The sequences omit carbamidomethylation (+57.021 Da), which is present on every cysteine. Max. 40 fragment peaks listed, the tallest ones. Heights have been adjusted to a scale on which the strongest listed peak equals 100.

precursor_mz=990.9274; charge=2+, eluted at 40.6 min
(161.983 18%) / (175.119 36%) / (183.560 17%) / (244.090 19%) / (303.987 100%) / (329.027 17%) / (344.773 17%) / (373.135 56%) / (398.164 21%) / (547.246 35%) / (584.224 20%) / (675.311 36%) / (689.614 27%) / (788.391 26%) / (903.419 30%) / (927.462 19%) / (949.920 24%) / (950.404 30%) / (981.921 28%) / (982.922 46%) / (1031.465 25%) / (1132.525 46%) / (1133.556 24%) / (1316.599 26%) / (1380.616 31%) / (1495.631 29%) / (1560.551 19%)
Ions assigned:
* 175.119 = y1+
* 547.246 = y4+
* 675.311 = y5+
* 788.391 = y6+
* 903.419 = y7+
* 1031.465 = y8+
* 1132.525 = y9+
* 1380.616 = y11+
* 1495.631 = y12+
* 244.090 = b2+
* 373.135 = b3+
* 584.224 = b5-NH3+
* 981.921 = precursor-H2O++
ID: QDELDTM[+15.9949]TQDLQEQDR
How sure: very strong, 99%
Formula: C77H125N23O36S
Mass error: +1.2 ppm
Matched intensity: 51%
Bonds covered: 11 of 15

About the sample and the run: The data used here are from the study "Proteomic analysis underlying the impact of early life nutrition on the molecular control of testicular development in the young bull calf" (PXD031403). The sample was sourced from Bos taurus. Experimental condition: material: testes parenchyma. Protease: trypsin. Mass spectrometer: Q Exactive. Fragmentation method: HCD.